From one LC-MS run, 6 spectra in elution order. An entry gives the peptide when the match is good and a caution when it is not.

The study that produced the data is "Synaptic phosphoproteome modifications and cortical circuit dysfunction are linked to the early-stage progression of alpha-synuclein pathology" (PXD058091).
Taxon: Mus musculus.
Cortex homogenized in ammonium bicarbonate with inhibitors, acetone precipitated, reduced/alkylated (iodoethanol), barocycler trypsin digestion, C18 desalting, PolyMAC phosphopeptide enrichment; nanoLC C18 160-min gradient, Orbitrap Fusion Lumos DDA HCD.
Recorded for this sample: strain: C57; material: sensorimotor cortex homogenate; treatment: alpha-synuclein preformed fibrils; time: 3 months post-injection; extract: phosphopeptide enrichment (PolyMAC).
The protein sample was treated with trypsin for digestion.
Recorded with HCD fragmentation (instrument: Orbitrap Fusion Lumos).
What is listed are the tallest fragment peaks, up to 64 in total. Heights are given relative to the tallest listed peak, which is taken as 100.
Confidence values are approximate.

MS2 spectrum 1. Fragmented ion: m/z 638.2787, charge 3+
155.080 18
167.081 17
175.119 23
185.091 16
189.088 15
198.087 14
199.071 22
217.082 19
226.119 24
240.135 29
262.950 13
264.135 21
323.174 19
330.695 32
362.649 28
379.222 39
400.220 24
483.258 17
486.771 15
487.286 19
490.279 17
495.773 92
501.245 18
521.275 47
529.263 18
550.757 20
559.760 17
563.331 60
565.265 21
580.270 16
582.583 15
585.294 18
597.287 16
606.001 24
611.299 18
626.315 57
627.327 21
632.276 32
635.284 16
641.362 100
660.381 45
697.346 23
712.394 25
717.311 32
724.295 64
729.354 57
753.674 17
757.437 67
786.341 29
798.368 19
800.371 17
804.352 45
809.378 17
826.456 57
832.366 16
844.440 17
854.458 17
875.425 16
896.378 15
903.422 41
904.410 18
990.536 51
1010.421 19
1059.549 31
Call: SREQSESVNTAPESPS[Phospho]K, 75%; or SREQSESVNTAPES[Phospho]PSK, 15%
The peaks do not settle the modification site.
Organism: Mus musculus
Measured neutral mass: 1911.814 Da
Interpreted peaks (first sequence):
155.080 18 ?
167.081 17 ?
175.119 23 ?
185.091 16 ?
189.088 15 ?
198.087 14 ?
199.071 22 ?
217.082 19 ?
226.119 24 ?
240.135 29 ?
262.950 13 ?
264.135 21 ?
323.174 19 ?
330.695 32 ?
362.649 28 y6++
379.222 39 ?
400.220 24 y4-H3PO4+
483.258 17 ?
486.771 15 ?
487.286 19 ?
490.279 17 ?
495.773 92 ?
501.245 18 b4+
521.275 47 ?
529.263 18 y5-H3PO4+
550.757 20 b10-H2O++
559.760 17 b10++
563.331 60 ?
565.265 21 ?
580.270 16 ?
582.583 15 ?
585.294 18 ?
597.287 16 ?
606.001 24 ?
611.299 18 ?
626.315 57 y6-H3PO4+
627.327 21 ?
632.276 32 precursor-H2O+++
635.284 16 b12-NH3++
641.362 100 ?
660.381 45 ?
697.346 23 y7-H3PO4+
712.394 25 ?
717.311 32 b6+
724.295 64 y6+
729.354 57 ?
753.674 17 ?
757.437 67 ?
786.341 29 b7-H2O+
798.368 19 ?
800.371 17 b15++
804.352 45 b7+
809.378 17 ?
826.456 57 ?
832.366 16 ?
844.440 17 ?
854.458 17 ?
875.425 16 a8+
896.378 15 y8+
903.422 41 b8+
904.410 18 y16-H2O++
990.536 51 ?
1010.421 19 y9+
1059.549 31 ?

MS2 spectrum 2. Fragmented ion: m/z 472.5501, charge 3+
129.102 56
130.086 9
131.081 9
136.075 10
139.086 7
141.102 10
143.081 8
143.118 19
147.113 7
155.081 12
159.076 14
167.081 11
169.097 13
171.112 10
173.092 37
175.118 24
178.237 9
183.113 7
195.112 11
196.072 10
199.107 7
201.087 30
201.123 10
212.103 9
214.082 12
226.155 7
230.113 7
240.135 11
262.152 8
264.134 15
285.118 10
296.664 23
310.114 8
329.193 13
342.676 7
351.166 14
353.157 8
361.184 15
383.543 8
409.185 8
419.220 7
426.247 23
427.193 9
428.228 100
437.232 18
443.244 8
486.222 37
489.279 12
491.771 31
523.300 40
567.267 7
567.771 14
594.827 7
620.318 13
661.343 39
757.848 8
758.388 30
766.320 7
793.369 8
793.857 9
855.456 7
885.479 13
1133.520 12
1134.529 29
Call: GSSAAAPPSS[Phospho]PPPGR, 85%; or something unlisted, 15%
Modifications: phosphorylation on S10
Matched intensity: 24%
Bond coverage: 5 of 14
Organism: Mus musculus
Measured neutral mass: 1414.628 Da
Interpreted peaks:
129.102 56 ?
130.086 9 ?
131.081 9 ?
136.075 10 ?
139.086 7 ?
141.102 10 ?
143.081 8 ?
143.118 19 ?
147.113 7 ?
155.081 12 ?
159.076 14 ?
167.081 11 ?
169.097 13 ?
171.112 10 ?
173.092 37 ?
175.118 24 y1+
178.237 9 ?
183.113 7 ?
195.112 11 ?
196.072 10 ?
199.107 7 ?
201.087 30 ?
201.123 10 ?
212.103 9 internal SAA-H2O
214.082 12 b3-H2O+
226.155 7 ?
230.113 7 internal SAA
240.135 11 internal AAP
262.152 8 y5++
264.134 15 ?
285.118 10 b4-H2O+
296.664 23 y6-H3PO4++
310.114 8 ?
329.193 13 y3+
342.676 7 ?
351.166 14 ?
353.157 8 ?
361.184 15 ?
383.543 8 ?
409.185 8 ?
419.220 7 ?
426.247 23 y4+
427.193 9 b6-H2O+
428.228 100 ?
437.232 18 y9-H3PO4++
443.244 8 ?
486.222 37 y9++
489.279 12 ?
491.771 31 ?
523.300 40 y5+
567.267 7 ?
567.771 14 ?
594.827 7 ?
620.318 13 ?
661.343 39 ?
757.848 8 ?
758.388 30 ?
766.320 7 ?
793.369 8 ?
793.857 9 ?
855.456 7 ?
885.479 13 ?
1133.520 12 ?
1134.529 29 ?
Probably co-isolated: AEVAAGDHPTDAEMKGER, charge 4, m/z 471.72; its peaks: b2+ 201.087, y3+ 361.184, y4+ 489.279, y5+ 620.318, y10+ 1133.520

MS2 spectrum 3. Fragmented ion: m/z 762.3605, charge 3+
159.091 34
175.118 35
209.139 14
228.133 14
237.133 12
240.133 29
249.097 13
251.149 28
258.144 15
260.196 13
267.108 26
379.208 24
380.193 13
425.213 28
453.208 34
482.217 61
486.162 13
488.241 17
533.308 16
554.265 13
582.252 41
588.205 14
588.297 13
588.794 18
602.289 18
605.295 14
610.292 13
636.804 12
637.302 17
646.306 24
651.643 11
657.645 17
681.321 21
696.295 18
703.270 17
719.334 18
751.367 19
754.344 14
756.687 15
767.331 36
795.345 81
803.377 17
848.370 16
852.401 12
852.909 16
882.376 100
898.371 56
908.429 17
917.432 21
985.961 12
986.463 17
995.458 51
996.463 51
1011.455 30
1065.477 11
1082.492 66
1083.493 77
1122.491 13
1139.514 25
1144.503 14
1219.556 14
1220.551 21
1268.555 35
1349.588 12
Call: SDLHEVKQEHSISPTDFC[Carbamidomethyl]R, 99%
Modifications: carbamidomethylation on C18
Matched intensity: 51%
Bond coverage: 10 of 18
Organism: Mus musculus
Measured neutral mass: 2284.060 Da
Interpreted peaks:
159.091 34 ?
175.118 35 y1+
209.139 14 ?
228.133 14 ?
237.133 12 ?
240.133 29 ?
249.097 13 ?
251.149 28 ?
258.144 15 ?
260.196 13 ?
267.108 26 ?
379.208 24 ?
380.193 13 internal LHE
425.213 28 a4+
453.208 34 b4+
482.217 61 y3+
486.162 13 ?
488.241 17 ?
533.308 16 ?
554.265 13 ?
582.252 41 b5+
588.205 14 ?
588.297 13 ?
588.794 18 ?
602.289 18 b10++
605.295 14 ?
610.292 13 ?
636.804 12 b11-H2O++
637.302 17 b11-H2O++ isotope
646.306 24 ?
651.643 11 ?
657.645 17 ?
681.321 21 b6+
696.295 18 ?
703.270 17 ?
719.334 18 ?
751.367 19 ?
754.344 14 ?
756.687 15 precursor-NH3+++
767.331 36 ?
795.345 81 y6+
803.377 17 ?
848.370 16 ?
852.401 12 y14++
852.909 16 y14++ isotope
882.376 100 y7+
898.371 56 ?
908.429 17 y15-NH3++
917.432 21 ?
985.961 12 ?
986.463 17 ?
995.458 51 y8+
996.463 51 y8+ isotope
1011.455 30 ?
1065.477 11 y9-NH3+
1082.492 66 y9+
1083.493 77 y9+ isotope
1122.491 13 ?
1139.514 25 ?
1144.503 14 ?
1219.556 14 y10+
1220.551 21 y10+ isotope
1268.555 35 ?
1349.588 12 ?
Probably co-isolated: EKEQLMASDDFGR, charge 2, m/z 763.36; its peaks: b2+ 258.144, y3+ 379.208, y6+ 696.295, y7+ 767.331, y8+ 898.371, b8+ 917.432, y9+ 1011.455, y10+ 1139.514, y11+ 1268.555

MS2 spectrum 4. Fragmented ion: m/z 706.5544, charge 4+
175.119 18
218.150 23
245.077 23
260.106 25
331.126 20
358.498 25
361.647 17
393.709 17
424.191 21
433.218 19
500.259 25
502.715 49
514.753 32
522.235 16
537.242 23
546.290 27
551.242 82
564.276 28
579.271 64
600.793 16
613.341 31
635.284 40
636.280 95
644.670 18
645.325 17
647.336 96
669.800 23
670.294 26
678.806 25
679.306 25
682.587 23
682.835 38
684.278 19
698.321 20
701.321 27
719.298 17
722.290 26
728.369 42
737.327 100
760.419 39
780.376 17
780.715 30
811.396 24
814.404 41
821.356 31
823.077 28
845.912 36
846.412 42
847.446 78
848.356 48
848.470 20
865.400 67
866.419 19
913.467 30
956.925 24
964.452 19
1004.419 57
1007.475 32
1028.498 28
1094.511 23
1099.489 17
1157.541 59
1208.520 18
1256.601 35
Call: GMHMHQVGGS[Phospho]PPASSTSSC[Carbamidomethyl]SLTNDVAK, 99%
Modifications: phosphorylation on S10 and carbamidomethylation on C19
Matched intensity: 33%
Bond coverage: 10 of 26
Organism: Mus musculus
Measured neutral mass: 2822.188 Da
Interpreted peaks:
175.119 18 ?
218.150 23 y2+
245.077 23 ?
260.106 25 ?
331.126 20 internal TND
358.498 25 ?
361.647 17 b6++
393.709 17 ?
424.191 21 ?
433.218 19 ?
500.259 25 ?
502.715 49 b10-H3PO4++
514.753 32 ?
522.235 16 ?
537.242 23 ?
546.290 27 y5+
551.242 82 b11-H3PO4++
564.276 28 ?
579.271 64 ?
600.793 16 ?
613.341 31 ?
635.284 40 b13-H3PO4++
636.280 95 ?
644.670 18 ?
645.325 17 ?
647.336 96 y6+
669.800 23 ?
670.294 26 ?
678.806 25 b14-H3PO4++
679.306 25 b14-H3PO4++ isotope
682.587 23 ?
682.835 38 ?
684.278 19 b13++
698.321 20 ?
701.321 27 ?
719.298 17 ?
722.290 26 b6+
728.369 42 ?
737.327 100 ?
760.419 39 y7+
780.376 17 ?
780.715 30 ?
811.396 24 ?
814.404 41 ?
821.356 31 b7+
823.077 28 ?
845.912 36 ?
846.412 42 ?
847.446 78 y8+
848.356 48 ?
848.470 20 ?
865.400 67 ?
866.419 19 ?
913.467 30 ?
956.925 24 ?
964.452 19 ?
1004.419 57 b10-H3PO4+
1007.475 32 y9+
1028.498 28 ?
1094.511 23 y10+
1099.489 17 ?
1157.541 59 ?
1208.520 18 ?
1256.601 35 ?

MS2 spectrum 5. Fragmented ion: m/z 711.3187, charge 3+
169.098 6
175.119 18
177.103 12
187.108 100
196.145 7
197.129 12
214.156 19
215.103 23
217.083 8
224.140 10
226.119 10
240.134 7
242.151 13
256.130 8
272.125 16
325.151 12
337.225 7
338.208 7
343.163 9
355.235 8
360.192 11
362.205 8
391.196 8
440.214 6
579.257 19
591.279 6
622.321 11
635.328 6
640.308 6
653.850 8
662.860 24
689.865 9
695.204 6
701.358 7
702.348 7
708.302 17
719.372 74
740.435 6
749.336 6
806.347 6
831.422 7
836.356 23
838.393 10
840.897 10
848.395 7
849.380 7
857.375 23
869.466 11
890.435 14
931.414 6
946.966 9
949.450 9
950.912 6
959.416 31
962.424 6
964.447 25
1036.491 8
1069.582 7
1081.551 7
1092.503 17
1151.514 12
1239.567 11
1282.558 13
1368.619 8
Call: DVGFSEEEFQKQEGMSER, 90%
Modifications: none
Matched intensity: 42%
Bond coverage: 13 of 17
Organism: Mus musculus
Measured neutral mass: 2130.934 Da
Interpreted peaks:
169.098 6 ?
175.119 18 y1+
177.103 12 ?
187.108 100 a2+
196.145 7 ?
197.129 12 ?
214.156 19 ?
215.103 23 b2+
217.083 8 internal SE
224.140 10 ?
226.119 10 ?
240.134 7 ?
242.151 13 ?
256.130 8 ?
272.125 16 b3+
325.151 12 ?
337.225 7 ?
338.208 7 ?
343.163 9 ?
355.235 8 ?
360.192 11 ?
362.205 8 ?
391.196 8 y3+
440.214 6 ?
579.257 19 y5+
591.279 6 ?
622.321 11 ?
635.328 6 ?
640.308 6 ?
653.850 8 ?
662.860 24 ?
689.865 9 ?
695.204 6 ?
701.358 7 ?
702.348 7 ?
708.302 17 y6+
719.372 74 ?
740.435 6 ?
749.336 6 y12++
806.347 6 ?
831.422 7 ?
836.356 23 y7+
838.393 10 ?
840.897 10 ?
848.395 7 ?
849.380 7 ?
857.375 23 y14++
869.466 11 ?
890.435 14 ?
931.414 6 ?
946.966 9 ?
949.450 9 ?
950.912 6 y16-NH3++
959.416 31 y16++
962.424 6 ?
964.447 25 y8+
1036.491 8 ?
1069.582 7 ?
1081.551 7 ?
1092.503 17 y9+
1151.514 12 ?
1239.567 11 y10+
1282.558 13 ?
1368.619 8 y11+
Probably co-isolated: QLIVGVNKMDSTEPPYSQK, charge 3, m/z 712.03; its peaks: b2+ 242.151, b3+ 355.235, y3+ 362.205, y5+ 622.321, y6+ 719.372, y9+ 1036.491, y11+ 1282.558

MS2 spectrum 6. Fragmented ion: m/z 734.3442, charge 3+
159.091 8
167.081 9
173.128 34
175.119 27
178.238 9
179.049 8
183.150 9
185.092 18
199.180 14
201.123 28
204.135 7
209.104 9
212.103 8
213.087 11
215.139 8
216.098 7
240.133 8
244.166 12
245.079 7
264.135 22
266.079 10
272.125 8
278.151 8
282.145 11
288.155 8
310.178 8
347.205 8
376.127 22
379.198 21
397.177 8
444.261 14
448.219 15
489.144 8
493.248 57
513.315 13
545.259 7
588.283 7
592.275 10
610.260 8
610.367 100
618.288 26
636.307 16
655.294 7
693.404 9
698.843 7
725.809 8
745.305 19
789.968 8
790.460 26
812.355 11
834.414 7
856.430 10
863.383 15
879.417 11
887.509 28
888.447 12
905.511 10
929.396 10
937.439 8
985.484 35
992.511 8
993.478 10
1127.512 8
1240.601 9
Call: SLSPSPDSSTAADPPT[Phospho]PPQLR, 90%
Modifications: phosphorylation on T16
Matched intensity: 53%
Bond coverage: 6 of 20
Organism: Mus musculus
Measured neutral mass: 2200.011 Da
Interpreted peaks:
159.091 8 ?
167.081 9 internal SP-H2O
173.128 34 a2+
175.119 27 y1+
178.238 9 ?
179.049 8 ?
183.150 9 ?
185.092 18 internal SP
199.180 14 ?
201.123 28 b2+
204.135 7 ?
209.104 9 ?
212.103 8 ?
213.087 11 internal PD
215.139 8 ?
216.098 7 ?
240.133 8 ?
244.166 12 ?
245.079 7 ?
264.135 22 internal PSP-H2O
266.079 10 ?
272.125 8 internal SPS
278.151 8 ?
282.145 11 internal PSP
288.155 8 b3+
310.178 8 ?
347.205 8 y6-H3PO4++
376.127 22 internal PPT[Phospho]
379.198 21 ?
397.177 8 ?
444.261 14 y8-H3PO4++
448.219 15 ?
489.144 8 ?
493.248 57 y8++
513.315 13 y4+
545.259 7 ?
588.283 7 ?
592.275 10 ?
610.260 8 ?
610.367 100 y5+
618.288 26 ?
636.307 16 ?
655.294 7 ?
693.404 9 y6-H3PO4+
698.843 7 ?
725.809 8 ?
745.305 19 ?
789.968 8 ?
790.460 26 y7-H3PO4+
812.355 11 ?
834.414 7 ?
856.430 10 ?
863.383 15 ?
879.417 11 ?
887.509 28 y8-H3PO4+
888.447 12 ?
905.511 10 ?
929.396 10 ?
937.439 8 ?
985.484 35 y8+
992.511 8 ?
993.478 10 ?
1127.512 8 ?
1240.601 9 ?